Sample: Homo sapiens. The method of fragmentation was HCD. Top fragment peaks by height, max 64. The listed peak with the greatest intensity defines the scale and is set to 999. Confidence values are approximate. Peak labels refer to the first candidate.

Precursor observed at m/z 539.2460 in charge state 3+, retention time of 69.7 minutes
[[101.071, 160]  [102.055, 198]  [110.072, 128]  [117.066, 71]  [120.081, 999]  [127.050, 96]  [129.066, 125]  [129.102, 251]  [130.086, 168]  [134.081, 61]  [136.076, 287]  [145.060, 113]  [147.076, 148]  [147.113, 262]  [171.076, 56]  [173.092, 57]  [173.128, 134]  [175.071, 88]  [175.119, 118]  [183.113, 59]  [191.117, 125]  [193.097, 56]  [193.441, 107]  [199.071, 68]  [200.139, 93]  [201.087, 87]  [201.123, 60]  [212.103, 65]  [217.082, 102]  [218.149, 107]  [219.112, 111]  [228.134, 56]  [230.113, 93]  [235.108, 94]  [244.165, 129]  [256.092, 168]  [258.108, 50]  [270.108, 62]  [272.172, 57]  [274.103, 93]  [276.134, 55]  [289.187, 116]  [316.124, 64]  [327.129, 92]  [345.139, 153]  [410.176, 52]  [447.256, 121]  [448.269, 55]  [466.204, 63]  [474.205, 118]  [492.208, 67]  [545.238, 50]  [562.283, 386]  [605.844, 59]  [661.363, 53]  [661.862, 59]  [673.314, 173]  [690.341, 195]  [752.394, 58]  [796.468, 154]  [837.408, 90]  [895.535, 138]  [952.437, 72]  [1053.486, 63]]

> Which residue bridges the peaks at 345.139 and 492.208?
The distance between the peaks is 147.069, which fits the residue mass of phenylalanine (F), 147.068.

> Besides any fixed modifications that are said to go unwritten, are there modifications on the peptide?
No, there is none to report.

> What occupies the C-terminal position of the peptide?
K = lysine.

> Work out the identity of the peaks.
147.11 y1, 218.15 y2, 289.19 y3, 447.26 y5, 562.28 y6, 690.34 y7, 837.41 y8, 952.44 y9, 1053.49 y10, 145.06 b2, 274.10 b3, 345.14 b4, 492.21 b5, 129.10 y1-18, 130.09 y1-17, 200.14 y2-18, 201.12 y2-17, 673.31 y7-17, 127.05 b2-18, 256.09 b3-18, 327.13 b4-18, 545.24 b6-18, 117.07 a2, 173.09 internal AT, 191.12 internal AF-28, 199.07 internal SE-18, 201.09 internal EA, 212.10 internal SAA-18, 217.08 internal SE, 219.11 internal AF, 230.11 internal SAA, 276.13 internal FQ, 101.07 imm(Q), 102.06 imm(E), 120.08 imm(F)

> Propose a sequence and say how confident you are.
GSEAFATDFQDSAAAK, 99%

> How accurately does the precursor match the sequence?
A theoretical m/z of 539.2460 puts the error at 0.0 ppm.

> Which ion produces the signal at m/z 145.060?
That's b2 at m/z 145.060, in other words the first 2 residues (GS), charge 1+.